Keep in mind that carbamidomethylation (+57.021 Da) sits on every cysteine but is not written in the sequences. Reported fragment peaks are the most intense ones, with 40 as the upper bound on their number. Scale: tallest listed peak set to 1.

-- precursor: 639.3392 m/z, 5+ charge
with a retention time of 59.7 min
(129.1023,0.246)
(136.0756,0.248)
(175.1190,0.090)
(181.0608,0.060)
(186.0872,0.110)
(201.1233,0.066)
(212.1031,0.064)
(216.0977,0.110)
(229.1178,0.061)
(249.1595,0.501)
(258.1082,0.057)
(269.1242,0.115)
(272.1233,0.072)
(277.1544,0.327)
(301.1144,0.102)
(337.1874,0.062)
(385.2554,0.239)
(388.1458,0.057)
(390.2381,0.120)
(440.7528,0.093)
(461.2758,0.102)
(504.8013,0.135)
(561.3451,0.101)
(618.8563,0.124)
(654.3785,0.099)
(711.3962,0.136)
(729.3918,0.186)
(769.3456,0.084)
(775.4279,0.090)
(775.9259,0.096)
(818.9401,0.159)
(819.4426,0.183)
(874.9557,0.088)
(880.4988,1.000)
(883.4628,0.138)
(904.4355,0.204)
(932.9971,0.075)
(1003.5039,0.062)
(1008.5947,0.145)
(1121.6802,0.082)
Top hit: YIIAPNGLSQGDVVESGANADIKPGNNLPLR, probability 99%
Calculated monoisotopic mass: 3191.6575 Da | Error: +0.7 ppm | Bond coverage: 16 of 30 | Protein match: Large ribosomal subunit protein uL2 (rplB, P9WHA5) | Position in protein: 104-134 | Residues whose order the peaks leave open: Y1-I2, P5-G7, L8-V13, G17-A18, P24-L28, P29-L30
Fragment ions:
Imm-Y: 136.0756
y1: 175.1190
int. QG: 186.0872
int. LS: 201.1233
int. PN: 212.1031
int. SQ: 216.0977
int. VE: 229.1178
a2: 249.1595
int. PNG: 269.1242
int. GDV: 272.1233
b2: 277.1544
int. QGD: 301.1144
y3: 385.2554
int. SQGD: 388.1458
b3: 390.2381
y8²⁺: 440.7528
b4: 461.2758
y9²⁺: 504.8013
y10²⁺: 561.3451
y11²⁺: 618.8563
y12²⁺: 654.3785
y13²⁺: 711.3962
b7: 729.3918
y15²⁺: 775.4279
y15²⁺ M+1: 775.9259
y16²⁺: 818.9401
y16²⁺ M+1: 819.4426
y17-NH3²⁺: 874.9557
y8: 880.4988
y17²⁺: 883.4628
y18²⁺: 932.9971
y9: 1008.5947
y10: 1121.6802

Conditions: Source species: Mycobacterium tuberculosis TBR27. Experimental condition: material: inner membrane domain fraction; medium: Middlebrook 7H9 with OADC. The protease here was trypsin. Note that the instrument was Q Exactive.